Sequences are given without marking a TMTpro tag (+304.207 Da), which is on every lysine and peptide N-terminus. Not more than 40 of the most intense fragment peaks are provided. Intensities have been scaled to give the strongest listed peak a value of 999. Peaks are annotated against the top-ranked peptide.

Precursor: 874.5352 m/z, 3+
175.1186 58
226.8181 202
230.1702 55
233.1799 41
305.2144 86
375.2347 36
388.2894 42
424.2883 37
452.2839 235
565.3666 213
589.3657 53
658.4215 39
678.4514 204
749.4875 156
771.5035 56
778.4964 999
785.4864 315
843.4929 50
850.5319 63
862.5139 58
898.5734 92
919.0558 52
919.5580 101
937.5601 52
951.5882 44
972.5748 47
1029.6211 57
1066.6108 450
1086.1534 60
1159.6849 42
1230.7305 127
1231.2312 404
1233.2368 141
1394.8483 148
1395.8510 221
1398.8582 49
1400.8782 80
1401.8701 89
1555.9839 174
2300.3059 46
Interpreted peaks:
778.50  y11(2+)
1066.61  b7
785.49  y7
452.28  b1
565.37  b2
678.45  b3
1555.98  y11
749.49  b4
919.56  b11(2+)+i
898.57  y8
305.21  intact tag
850.53  b5
175.12  y1
862.51  b10(2+)
771.50  internal PQKL
589.37  y5
919.06  b11(2+)
972.57  y15(2+)
951.59  b6
658.42  internal PQK
424.29  a1
375.23  y3
First choice: FLLATTDPQKLPVTILSR (almost certain, 99%)
Calculated mass: 2620.5813 Da | Precursor mass error: +0.9 ppm | Backbone bonds with an ion: 12 of 17 | Precursor neutral mass: 2620.584 Da

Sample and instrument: Digestion: trypsin. Acquisition instrument: Orbitrap Fusion Lumos.